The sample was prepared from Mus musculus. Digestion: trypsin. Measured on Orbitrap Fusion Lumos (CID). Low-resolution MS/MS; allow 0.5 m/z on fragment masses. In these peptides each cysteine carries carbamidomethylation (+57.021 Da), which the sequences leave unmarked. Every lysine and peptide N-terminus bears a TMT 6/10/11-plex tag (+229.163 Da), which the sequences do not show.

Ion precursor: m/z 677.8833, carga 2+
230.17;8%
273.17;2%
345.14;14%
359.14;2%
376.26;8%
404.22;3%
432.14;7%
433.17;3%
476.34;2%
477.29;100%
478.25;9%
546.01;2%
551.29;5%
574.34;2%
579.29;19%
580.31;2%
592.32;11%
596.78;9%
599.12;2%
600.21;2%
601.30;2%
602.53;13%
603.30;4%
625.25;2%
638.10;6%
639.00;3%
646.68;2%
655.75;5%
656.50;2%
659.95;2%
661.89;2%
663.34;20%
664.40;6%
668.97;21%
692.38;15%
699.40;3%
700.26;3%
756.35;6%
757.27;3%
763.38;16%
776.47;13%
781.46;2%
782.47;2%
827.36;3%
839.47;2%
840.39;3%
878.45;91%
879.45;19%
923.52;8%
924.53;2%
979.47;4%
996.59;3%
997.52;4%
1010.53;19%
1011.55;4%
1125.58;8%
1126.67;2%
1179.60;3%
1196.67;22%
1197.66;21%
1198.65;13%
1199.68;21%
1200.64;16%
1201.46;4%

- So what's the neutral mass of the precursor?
  Result 1353.752 Da; calc: (m/z − 1.00728) × 2.

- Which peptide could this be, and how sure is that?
  DSFLADTK
Est. probability: 0.99

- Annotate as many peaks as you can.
  * 376.26 = y1 +K
* 477.29 = y2 +T
* 592.32 = y3 +D
* 663.34 = y4 +A
* 776.47 = y5 +L
* 923.52 = y6 +F
* 1010.53 = y7 +S
* 345.14 = b1 +D
* 432.14 = b2 +S
* 579.29 = b3 +F
* 692.38 = b4 +L
* 763.38 = b5 +A
* 878.45 = b6 +D
* 979.47 = b7 +T
* 359.14 = y1-17
* 574.34 = y3-18
* 404.22 = a2
* 551.29 = a3
* 668.97 = precursor-18^2+
* 478.25 = y2 13C
* 580.31 = b3 13C
* 879.45 = b6 13C
* 924.53 = y6 13C
* 1011.55 = y7 13C

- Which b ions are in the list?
  b1, b2, b3, b4, b5, b6 and b7.